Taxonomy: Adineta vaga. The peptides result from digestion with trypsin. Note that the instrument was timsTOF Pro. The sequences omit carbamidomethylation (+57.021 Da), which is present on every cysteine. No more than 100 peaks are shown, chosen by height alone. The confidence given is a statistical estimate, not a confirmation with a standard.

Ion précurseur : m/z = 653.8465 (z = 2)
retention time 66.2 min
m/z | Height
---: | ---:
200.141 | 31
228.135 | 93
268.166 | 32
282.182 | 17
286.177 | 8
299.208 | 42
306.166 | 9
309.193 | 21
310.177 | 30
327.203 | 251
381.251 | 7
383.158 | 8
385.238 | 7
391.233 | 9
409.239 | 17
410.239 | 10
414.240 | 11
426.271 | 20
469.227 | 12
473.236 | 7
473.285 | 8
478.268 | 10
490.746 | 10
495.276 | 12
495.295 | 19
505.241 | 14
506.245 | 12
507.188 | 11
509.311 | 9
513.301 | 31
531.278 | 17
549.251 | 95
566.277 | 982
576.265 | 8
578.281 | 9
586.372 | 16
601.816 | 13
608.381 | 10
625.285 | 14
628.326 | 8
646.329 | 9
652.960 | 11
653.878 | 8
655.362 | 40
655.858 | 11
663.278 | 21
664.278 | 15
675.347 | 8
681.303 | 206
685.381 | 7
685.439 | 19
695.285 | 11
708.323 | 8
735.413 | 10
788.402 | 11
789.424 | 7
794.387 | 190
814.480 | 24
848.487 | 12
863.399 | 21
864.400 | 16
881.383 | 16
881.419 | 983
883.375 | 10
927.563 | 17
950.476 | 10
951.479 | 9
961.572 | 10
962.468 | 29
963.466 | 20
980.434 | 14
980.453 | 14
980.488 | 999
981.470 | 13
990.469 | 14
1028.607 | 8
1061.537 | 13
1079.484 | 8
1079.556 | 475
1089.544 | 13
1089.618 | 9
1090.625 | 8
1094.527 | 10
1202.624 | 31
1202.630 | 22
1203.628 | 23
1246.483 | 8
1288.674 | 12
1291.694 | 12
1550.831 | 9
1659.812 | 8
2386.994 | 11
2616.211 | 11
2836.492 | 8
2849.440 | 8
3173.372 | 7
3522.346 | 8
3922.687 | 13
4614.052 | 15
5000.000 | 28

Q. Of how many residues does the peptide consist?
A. Peptide length = 11 residues.

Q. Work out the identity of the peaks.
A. y8 = 980.488, y7 = 881.419, y4 = 566.277, y9 = 1079.556, b3 = 327.203, y5 = 681.303, y6 = 794.387, y4-NH3 = 549.251, b2 = 228.135, a3 = 299.208, int. VVS-H2O = 268.166, a2 = 200.141, b5 = 513.301, b3-NH3 = 310.177, y8-H2O = 962.468, b3-H2O = 309.193, y8-H2O M+1 = 963.466, b4 = 426.271, b5-H2O = 495.295, y9-H2O^2+ = 531.278, y9-H2O = 1061.537, y3 = 469.227, int. DPYM = 507.188, b6-H2O = 608.381, y8^2+ = 490.746, int. VVS = 286.177

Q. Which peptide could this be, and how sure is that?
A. NLVVSIDPYMR 99%

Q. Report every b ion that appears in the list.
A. b2, b3, b4 and b5.

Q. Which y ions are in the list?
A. y3, y4, y5, y6, y7, y8 and y9.